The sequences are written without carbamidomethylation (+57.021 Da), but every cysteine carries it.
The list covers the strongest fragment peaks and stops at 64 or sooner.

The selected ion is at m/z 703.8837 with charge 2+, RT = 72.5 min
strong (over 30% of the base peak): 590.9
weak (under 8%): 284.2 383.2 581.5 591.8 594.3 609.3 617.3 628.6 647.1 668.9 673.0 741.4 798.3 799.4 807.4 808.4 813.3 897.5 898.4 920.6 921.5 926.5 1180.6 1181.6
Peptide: LIPWVGFGYAQR, near certain
Chemical formula: C69H99N17O15 | Theoretical neutral mass: 1405.7507 Da | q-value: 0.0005 | Measured neutral mass: 1405.753 Da
Peaks accounted for: {"y10²⁺": 590.9, "y7": 798.3, "y8": 897.5, "y7 M+1": 799.4, "y10": 1180.6, "b5": 609.3, "y10 M+1": 1181.6, "y5": 594.3, "y8 M+1": 898.4}

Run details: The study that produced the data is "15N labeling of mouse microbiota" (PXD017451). Conditions of this sample: organism: Mus musculus gut microbiota; material: stool; treatment: 15N-labelled diet; mixture: labelled sample plus unlabelled day 0 reference. The proteins had been digested by trypsin. Instrument and fragmentation method: LTQ Orbitrap Elite, CID. Fragment masses are of low resolution, good to about 0.5 m/z.